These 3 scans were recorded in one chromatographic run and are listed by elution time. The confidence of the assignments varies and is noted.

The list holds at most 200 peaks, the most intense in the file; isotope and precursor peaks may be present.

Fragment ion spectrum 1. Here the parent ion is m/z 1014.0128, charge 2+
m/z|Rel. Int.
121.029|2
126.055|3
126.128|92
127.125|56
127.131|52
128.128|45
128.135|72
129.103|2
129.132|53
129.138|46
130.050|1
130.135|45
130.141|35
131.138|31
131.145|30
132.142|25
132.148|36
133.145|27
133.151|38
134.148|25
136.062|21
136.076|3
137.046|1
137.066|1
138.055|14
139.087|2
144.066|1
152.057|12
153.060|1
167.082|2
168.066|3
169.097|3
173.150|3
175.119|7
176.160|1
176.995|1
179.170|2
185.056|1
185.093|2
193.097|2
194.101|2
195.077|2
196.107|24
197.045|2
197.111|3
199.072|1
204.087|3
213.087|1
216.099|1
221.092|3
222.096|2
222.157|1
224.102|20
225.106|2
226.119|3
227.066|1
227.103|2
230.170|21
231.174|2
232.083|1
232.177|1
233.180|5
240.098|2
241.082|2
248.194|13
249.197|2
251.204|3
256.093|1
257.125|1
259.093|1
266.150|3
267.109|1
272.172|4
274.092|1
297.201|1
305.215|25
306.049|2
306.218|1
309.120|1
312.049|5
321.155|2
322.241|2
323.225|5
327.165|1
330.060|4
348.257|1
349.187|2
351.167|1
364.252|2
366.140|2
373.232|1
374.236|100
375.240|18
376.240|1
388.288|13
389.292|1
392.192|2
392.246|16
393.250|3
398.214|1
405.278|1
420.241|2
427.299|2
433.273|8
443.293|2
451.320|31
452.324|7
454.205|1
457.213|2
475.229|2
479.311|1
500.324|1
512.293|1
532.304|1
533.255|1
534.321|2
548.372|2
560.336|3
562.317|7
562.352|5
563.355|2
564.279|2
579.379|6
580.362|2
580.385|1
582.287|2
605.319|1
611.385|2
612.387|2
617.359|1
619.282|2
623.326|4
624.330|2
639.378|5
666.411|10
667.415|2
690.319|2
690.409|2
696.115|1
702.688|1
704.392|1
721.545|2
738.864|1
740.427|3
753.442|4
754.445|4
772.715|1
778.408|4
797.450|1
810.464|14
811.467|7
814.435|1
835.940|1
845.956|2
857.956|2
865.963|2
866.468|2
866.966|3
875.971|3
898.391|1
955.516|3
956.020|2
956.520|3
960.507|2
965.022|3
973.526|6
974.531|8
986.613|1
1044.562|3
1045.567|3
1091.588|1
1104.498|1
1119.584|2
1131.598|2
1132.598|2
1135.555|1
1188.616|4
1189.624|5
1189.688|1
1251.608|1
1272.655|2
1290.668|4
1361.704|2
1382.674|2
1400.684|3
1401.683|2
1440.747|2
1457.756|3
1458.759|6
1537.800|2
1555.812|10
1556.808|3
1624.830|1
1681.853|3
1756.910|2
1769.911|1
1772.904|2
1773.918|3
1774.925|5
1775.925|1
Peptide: (tmtpro)-S(ph)PPATGSAYGSSQK(tmtpro) as its M+1 isotope
Certainty: 98%
Other contenders: none
Theoretical neutral mass: 2025.0065 Da | Share of listed intensity explained: 61% | Bond coverage: 10 of 13 | Source protein: Thyroid hormone receptor-associated protein 3 (Thrap3, Q569Z6) | Position in protein: 320-333
Interpreted peaks: 126.128 -> tag reporter | 128.135 -> tag reporter | 127.125 -> tag reporter | 129.132 -> tag reporter | 127.131 -> tag reporter | 129.138 -> tag reporter | 128.128 -> tag reporter | 130.135 -> tag reporter | 133.151 -> tag reporter | 132.148 -> tag reporter | 130.141 -> tag reporter | 451.320 -> y1 | 131.138 -> tag reporter | 131.145 -> tag reporter | 133.145 -> tag reporter | 305.215 -> whole tag | 132.142 -> tag reporter | 134.148 -> tag reporter | 810.464 -> y5 | 666.411 -> y3 | 974.531 -> y6 iso1 | 811.467 -> y5 iso1 | 452.324 -> y1 iso1 | 973.526 -> y6 | 579.379 -> y2 | 1458.759 -> y12 iso1 | 1189.624 -> y9 iso1 | 639.378 -> b4-H3PO4 | 562.352 -> y2-NH3 | 753.442 -> y4 | 1188.616 -> y9 | 754.445 -> y4 iso1 | 956.520 -> b8-H3PO4 iso1 | 1044.562 -> y7 | 1045.567 -> y7 iso1 | 136.076 -> imm(Y) | 740.427 -> b5-H3PO4 | 955.516 -> b8-H3PO4 | 1457.756 -> y12 | 1131.598 -> y8 | 667.415 -> y3 iso1 | 1132.598 -> y8 iso1 | 563.355 -> y2-NH3 iso1 | 306.218 -> whole tag iso1 | 797.450 -> b6-H3PO4 | 580.385 -> y2 iso1

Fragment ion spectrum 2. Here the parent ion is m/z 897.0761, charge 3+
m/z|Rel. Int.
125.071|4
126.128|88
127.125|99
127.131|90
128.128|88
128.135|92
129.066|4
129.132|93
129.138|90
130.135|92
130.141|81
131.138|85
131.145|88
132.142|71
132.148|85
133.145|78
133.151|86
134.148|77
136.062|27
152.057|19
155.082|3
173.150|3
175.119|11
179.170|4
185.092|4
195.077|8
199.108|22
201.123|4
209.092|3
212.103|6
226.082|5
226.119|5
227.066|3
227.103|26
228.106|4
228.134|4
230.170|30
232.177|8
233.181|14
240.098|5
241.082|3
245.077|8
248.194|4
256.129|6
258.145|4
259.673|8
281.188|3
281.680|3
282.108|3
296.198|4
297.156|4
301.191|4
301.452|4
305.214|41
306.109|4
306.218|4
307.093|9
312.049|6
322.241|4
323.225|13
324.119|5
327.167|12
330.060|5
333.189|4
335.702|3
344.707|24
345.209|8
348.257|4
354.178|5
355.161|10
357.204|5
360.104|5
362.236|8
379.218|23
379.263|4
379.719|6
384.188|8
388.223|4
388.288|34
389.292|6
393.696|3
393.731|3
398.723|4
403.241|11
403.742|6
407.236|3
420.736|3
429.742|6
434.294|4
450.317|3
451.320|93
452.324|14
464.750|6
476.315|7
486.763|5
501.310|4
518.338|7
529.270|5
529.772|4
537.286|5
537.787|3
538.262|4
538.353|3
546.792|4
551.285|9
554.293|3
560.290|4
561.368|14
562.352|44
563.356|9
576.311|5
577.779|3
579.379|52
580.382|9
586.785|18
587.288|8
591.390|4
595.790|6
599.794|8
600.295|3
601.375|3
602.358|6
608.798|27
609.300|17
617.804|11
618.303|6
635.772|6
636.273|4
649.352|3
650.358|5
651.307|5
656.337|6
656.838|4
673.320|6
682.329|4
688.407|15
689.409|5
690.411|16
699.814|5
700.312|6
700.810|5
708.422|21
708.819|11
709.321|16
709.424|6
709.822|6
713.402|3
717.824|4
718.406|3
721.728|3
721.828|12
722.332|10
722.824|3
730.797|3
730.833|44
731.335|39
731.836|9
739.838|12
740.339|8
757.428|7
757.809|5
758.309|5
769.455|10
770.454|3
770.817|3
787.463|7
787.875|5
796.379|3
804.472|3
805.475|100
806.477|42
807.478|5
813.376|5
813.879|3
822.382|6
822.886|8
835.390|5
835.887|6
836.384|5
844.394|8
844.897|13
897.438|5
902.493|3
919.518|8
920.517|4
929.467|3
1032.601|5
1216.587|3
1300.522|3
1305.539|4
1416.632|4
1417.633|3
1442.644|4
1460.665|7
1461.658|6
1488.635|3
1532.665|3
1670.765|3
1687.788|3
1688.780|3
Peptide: (tmtpro)-GRTS(ph)S(ph)TNEDEDLNPEQK(tmtpro) as its M+1 isotope
Certainty: 50%
Other contenders: (tmtpro)-GRTS(ph)ST(ph)NEDEDLNPEQK(tmtpro) as its M+1 isotope (prob. 40%)
Source protein: Transcription factor 12 (Tcf12, Q61286) | Position in protein: 579-595
Interpreted peaks (best match): 805.475 -> y4 | 127.125 -> tag reporter | 451.320 -> y1 | 129.132 -> tag reporter | 128.135 -> tag reporter | 130.135 -> tag reporter | 129.138 -> tag reporter | 127.131 -> tag reporter | 131.145 -> tag reporter | 126.128 -> tag reporter | 128.128 -> tag reporter | 133.151 -> tag reporter | 132.148 -> tag reporter | 131.138 -> tag reporter | 130.141 -> tag reporter | 133.145 -> tag reporter | 134.148 -> tag reporter | 132.142 -> tag reporter | 579.379 -> y2 | 562.352 -> y2-NH3 | 806.477 -> y4 iso1 | 305.214 -> whole tag | 344.707 -> b4-H3PO4²⁺ | 708.422 -> y3 | 690.411 -> y3-H2O | 688.407 -> b4-H3PO4 | 561.368 -> y2-H2O | 452.324 -> y1 iso1 | 403.241 -> y4²⁺ | 355.161 -> int. PEQ | 580.382 -> y2 iso1 | 563.356 -> y2-NH3 iso1 | 919.518 -> y5 | 259.673 -> b2²⁺ | 362.236 -> b1 | 345.209 -> b4-H3PO4²⁺ iso1 | 518.338 -> b2 | 787.463 -> y4-H2O | 709.424 -> y3 iso1 | 602.358 -> b3-NH3 | 403.742 -> y4²⁺ iso1 | 360.104 -> int. DED | 689.409 -> b4-H3PO4 iso1 | 807.478 -> y4 iso2 | 1032.601 -> y6 | 501.310 -> b2-NH3 | 920.517 -> y5 iso1 | 306.218 -> whole tag iso1 | 301.191 -> b3-H2O²⁺ | 434.294 -> y1-NH3 | 591.390 -> a3 | 601.375 -> b3-H2O | 393.696 -> b4²⁺ | 281.680 -> y2-NH3²⁺ | 902.493 -> y5-NH3

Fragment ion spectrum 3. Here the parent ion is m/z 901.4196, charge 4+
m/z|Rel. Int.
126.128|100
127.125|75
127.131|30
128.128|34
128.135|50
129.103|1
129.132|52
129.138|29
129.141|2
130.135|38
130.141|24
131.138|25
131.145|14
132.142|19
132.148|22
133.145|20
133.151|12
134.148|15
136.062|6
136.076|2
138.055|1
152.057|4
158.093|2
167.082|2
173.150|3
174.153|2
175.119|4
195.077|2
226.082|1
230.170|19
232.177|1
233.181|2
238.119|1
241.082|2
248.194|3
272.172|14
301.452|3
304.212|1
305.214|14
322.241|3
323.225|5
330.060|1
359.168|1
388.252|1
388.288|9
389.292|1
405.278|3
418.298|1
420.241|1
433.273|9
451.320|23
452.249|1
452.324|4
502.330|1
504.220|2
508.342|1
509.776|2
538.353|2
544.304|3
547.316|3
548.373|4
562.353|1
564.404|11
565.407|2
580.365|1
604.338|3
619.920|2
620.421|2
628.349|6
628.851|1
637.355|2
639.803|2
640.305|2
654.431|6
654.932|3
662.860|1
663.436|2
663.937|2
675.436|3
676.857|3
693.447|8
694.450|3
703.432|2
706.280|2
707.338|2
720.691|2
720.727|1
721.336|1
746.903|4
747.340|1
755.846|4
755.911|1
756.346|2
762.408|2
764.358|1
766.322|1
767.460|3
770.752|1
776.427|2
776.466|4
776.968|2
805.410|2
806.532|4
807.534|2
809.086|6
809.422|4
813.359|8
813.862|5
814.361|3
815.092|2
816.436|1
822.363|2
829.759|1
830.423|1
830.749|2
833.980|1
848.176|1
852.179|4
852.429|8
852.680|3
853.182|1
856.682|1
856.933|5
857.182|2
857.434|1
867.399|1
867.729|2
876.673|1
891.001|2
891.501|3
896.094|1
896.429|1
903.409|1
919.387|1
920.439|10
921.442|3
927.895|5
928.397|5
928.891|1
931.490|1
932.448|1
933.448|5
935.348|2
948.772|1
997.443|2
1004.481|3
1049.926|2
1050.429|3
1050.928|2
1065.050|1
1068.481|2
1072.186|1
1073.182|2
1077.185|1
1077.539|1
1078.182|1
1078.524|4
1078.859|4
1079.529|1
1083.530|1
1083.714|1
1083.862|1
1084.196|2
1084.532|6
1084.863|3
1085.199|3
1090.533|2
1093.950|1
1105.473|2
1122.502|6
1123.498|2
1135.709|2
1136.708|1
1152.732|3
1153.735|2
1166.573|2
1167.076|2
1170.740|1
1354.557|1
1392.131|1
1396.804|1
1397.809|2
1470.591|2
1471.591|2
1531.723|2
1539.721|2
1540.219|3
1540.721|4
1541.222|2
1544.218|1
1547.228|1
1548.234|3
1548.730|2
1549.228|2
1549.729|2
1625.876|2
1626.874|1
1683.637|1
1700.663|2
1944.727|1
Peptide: (tmtpro)-QNGSNDSDRYS(ph)DNDEDS(ph)K(tmtpro)IELK(tmtpro) as its M+1 isotope
Certainty: 99%
Other contenders: none
Theoretical neutral mass: 3600.6440 Da | Share of listed intensity explained: 70% | Bond coverage: 13 of 21 | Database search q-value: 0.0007 | Source protein: Lamina-associated polypeptide 2, isoforms beta/delta/epsilon/gamma (Tmpo, Q61029) | Position in protein: 173-194
Interpreted peaks: 126.128 -> tag reporter | 127.125 -> tag reporter | 129.132 -> tag reporter | 128.135 -> tag reporter | 130.135 -> tag reporter | 128.128 -> tag reporter | 127.131 -> tag reporter | 129.138 -> tag reporter | 131.138 -> tag reporter | 130.141 -> tag reporter | 451.320 -> y1 | 132.148 -> tag reporter | 133.145 -> tag reporter | 132.142 -> tag reporter | 134.148 -> tag reporter | 131.145 -> tag reporter | 305.214 -> whole tag | 133.151 -> tag reporter | 564.404 -> y2 | 920.439 -> b6 | 433.273 -> b1 | 693.447 -> y3 | 813.359 -> b12-H3PO4²⁺ | 1122.502 -> b8 | 654.431 -> y6-H3PO4²⁺ | 927.895 -> b14-H3PO4²⁺ | 813.862 -> b12-H3PO4²⁺ iso1 | 928.397 -> b14-H3PO4²⁺ iso1 | 806.532 -> y4 | 755.846 -> b11-H3PO4²⁺ | 776.466 -> y8-H3PO4²⁺ | 452.324 -> y1 iso1 | 547.316 -> b2 | 891.501 -> y10-H3PO4²⁺ iso1 | 694.450 -> y3 iso1 | 675.436 -> y3-H2O | 405.278 -> a1 | 814.361 -> b12-H3PO4²⁺ iso2 | 921.442 -> b6 iso1 | 654.932 -> y6-H3PO4²⁺ iso1 | 604.338 -> b3 | 1050.429 -> b16-H3PO4²⁺ iso1 | 136.076 -> imm(Y) | 619.920 -> y5²⁺ | 639.803 -> b9²⁺ | 1105.473 -> b8-NH3 | 1123.498 -> b8 iso1 | 1049.926 -> b16-H3PO4²⁺ | 891.001 -> y10-H3PO4²⁺ | 776.968 -> y8-H3PO4²⁺ iso1 | 620.421 -> y5²⁺ iso1 | 129.141 -> tag reporter | 756.346 -> b11-H3PO4²⁺ iso1 | 805.410 -> b5 | 640.305 -> b9²⁺ iso1 | 565.407 -> y2 iso1 | 807.534 -> y4 iso1 | 1050.928 -> b16-H3PO4²⁺ iso2 | 833.980 -> y9-H3PO4²⁺ | 876.673 -> p-H3PO4⁴⁺ | 721.336 -> b10²⁺ | 359.168 -> int. SDR | 903.409 -> b6-NH3 | 928.891 -> b14-H3PO4²⁺ iso2

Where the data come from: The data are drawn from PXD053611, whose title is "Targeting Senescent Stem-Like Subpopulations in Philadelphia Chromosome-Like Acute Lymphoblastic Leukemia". The sample under study is from Mus musculus. The study looks for mechanisms of therapeutic escape in CRLF2-rearranged Ph-like acute lymphoblastic leukemia patient-derived xenografts treated in vivo with the JAK inhibitor ruxolitinib. Leukemia cells harvested at five treatment timepoints from two xenograft models were combined in one TMT16 phosphoproteomics pool. The pool was fractionated, and each run is one fraction. Cells were lysed, digested, desalted and labelled with TMT16, then pooled. The pool was separated by high-pH HPLC into 40 fractions concatenated to 20. Phosphopeptides were enriched with TiO2 and analysed on a Q Exactive HF. Conditions of this sample: run type: fraction series; material: leukemia cells from xenograft; health: CRLF2-rearranged Ph-like B-cell acute lymphoblastic leukemia; treatment: ruxolitinib in vivo; extract: TiO2 phosphopeptide enrichment; mixed channels: ruxolitinib 0, 3, 7, 28, 56 days in two xenograft models; fraction: 6. The peptides come from proteins digested with trypsin. Precursors were fragmented using HCD; instrument: Q Exactive HF.